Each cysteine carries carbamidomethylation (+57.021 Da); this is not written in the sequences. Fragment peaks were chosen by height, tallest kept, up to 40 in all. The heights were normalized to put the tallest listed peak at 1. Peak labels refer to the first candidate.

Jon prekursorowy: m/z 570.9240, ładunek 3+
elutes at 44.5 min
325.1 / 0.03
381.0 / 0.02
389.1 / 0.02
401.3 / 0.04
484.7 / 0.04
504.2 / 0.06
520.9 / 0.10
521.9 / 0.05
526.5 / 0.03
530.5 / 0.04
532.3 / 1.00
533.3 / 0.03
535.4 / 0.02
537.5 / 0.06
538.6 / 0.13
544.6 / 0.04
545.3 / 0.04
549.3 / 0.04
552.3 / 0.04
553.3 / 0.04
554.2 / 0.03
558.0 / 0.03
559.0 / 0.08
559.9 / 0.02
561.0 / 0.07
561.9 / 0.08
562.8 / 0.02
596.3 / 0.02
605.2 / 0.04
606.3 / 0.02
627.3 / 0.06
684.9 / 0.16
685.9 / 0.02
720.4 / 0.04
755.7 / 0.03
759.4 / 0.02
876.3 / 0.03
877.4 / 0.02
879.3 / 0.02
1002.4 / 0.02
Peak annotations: [(389.1, "y3 +EIK"), (605.2, "y5 +SE"), (401.3, "y7++ +PV"), (484.7, "y8++ +S(+79.97)"), (549.3, "y9++ +E"), (627.3, "y10++ +R"), (684.9, "y11++ +D"), (720.4, "y12++ +A"), (325.1, "b4-H2O"), (538.6, "precursor-H3PO4+++"), (606.3, "y5 M+1")]
Interpretation: EAAADRES(+79.97)PVSEEIK - 0.99
Intensity explained: 23%; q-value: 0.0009; Organism: Mus musculus; Order taken from the database: E1-A3, P9-V10, S11-E12, E13-K15

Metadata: The origin of the sample is Mus musculus. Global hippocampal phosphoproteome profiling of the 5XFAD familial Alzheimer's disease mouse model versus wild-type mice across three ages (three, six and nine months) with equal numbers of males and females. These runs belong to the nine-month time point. The sample: material: hippocampus; time: 9 months of age; extract: TiO2-enriched phosphopeptides. Enzyme used for proteolysis: trypsin. Instrument: LTQ Orbitrap Elite, CID. Expect fragment mass errors of up to 0.5 m/z.